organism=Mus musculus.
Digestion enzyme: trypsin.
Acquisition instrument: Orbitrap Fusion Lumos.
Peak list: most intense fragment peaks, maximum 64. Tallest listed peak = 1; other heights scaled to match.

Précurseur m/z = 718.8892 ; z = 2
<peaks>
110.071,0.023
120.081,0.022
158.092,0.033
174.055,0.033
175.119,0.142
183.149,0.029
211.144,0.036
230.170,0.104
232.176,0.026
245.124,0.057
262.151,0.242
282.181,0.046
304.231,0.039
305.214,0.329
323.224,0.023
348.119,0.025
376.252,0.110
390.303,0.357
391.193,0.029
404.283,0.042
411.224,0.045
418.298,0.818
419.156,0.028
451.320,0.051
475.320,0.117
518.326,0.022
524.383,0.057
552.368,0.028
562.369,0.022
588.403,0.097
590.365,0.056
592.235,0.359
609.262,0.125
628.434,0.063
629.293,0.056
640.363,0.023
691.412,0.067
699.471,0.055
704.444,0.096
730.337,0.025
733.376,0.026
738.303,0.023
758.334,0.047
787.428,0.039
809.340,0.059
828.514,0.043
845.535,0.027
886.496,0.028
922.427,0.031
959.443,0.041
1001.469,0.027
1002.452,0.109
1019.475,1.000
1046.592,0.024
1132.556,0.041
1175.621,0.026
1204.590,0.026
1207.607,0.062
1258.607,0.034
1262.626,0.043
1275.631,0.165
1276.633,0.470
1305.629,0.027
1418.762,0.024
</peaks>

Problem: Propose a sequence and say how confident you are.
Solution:
1. [+304.2071]-IPLAEW[+31.9898]ESR (0.90)

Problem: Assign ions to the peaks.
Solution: y8 (1019.475), b1 (418.298), y4-NH3 (592.235), a1 (390.303), intact tag (305.214), y2 (262.151), y1 (175.119), y4 (609.262), y8-NH3 (1002.452), b3 (628.434), y6 (809.340), y2-NH3 (245.124), int PLAEW[+31.9898] (629.293), b4 (699.471), int PLAEW[+31.9898]E (758.334), int PLA (282.181), int PLAE (411.224), b5 (828.514), int PL (211.144), y1-NH3 (158.092), y7 (922.427), y3 (391.193), int PL-CO (183.149), int AEW[+31.9898] (419.156), y8-H2O (1001.469), b7 (1175.621), int EW[+31.9898] (348.119), b6 (1046.592), y5 (738.303)

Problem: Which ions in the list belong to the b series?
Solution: b1, b3, b4, b5, b6 and b7.

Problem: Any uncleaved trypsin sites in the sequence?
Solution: Zero missed sites.

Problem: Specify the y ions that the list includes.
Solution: y1, y2, y3, y4, y5, y6, y7 and y8.

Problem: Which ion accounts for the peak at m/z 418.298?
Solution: m/z: 418.298 | Ion: b1 | Description: the first residue (I), charge 1+